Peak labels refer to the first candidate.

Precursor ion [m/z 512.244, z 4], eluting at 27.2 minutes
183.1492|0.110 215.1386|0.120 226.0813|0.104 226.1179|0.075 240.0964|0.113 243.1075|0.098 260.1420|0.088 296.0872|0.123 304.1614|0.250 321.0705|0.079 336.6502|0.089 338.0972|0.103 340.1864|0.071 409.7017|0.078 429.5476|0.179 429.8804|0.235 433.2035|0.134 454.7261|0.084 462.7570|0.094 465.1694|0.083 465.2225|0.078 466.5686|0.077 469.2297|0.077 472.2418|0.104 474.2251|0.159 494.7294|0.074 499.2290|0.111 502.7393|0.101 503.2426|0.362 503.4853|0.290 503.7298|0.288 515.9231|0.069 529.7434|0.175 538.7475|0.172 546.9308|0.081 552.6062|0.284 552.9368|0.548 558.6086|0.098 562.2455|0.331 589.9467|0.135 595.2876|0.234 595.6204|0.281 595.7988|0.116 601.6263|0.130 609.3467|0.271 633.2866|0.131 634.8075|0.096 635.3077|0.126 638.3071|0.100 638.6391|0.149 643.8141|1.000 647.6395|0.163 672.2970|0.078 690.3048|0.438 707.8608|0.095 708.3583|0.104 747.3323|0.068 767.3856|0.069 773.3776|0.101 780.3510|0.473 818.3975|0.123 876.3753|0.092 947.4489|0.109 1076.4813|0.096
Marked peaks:
643.8141 → y10^2+
690.3048 → y5
562.2455 → y4
304.1614 → y2
429.8804 → y10^3+ M+1
595.2876 → y9^2+
429.5476 → y10^3+
529.7434 → y8-H2O^2+
538.7475 → y8^2+
474.2251 → y7^2+
433.2035 → y3
635.3077 → y10-NH3^2+
818.3975 → y6
947.4489 → y7
708.3583 → y11^2+ M+1
226.0813 → b2-NH3
472.2418 → y11^3+
773.3776 → y12^2+
243.1075 → b2
1076.4813 → y8
634.8075 → y10-H2O^2+
707.8608 → y11^2+
336.6502 → y5-H2O^2+
260.1420 → internal MK
672.2970 → y5-H2O
409.7017 → y6^2+
465.2225 → y7-H2O^2+
469.2297 → internal PLEE
340.1864 → internal PLE
515.9231 → y12^3+
Call: NQEQ[Deamidated]MKPLEEKQEEER (about even) / NQEQMKPLEEKQEEER selected as M+1 (about even)
Protein match: 26S proteasome regulatory subunit 4 (PSMC1, P62191); Observed mass: 2044.947 Da

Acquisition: The sample is from Homo sapiens. Experimental condition: material: cell lysate tryptic digest; method: 1D RP UHPLC-MS/MS, 360 min gradient. Proteolysis was carried out with trypsin. For these spectra the fragmentation method was HCD.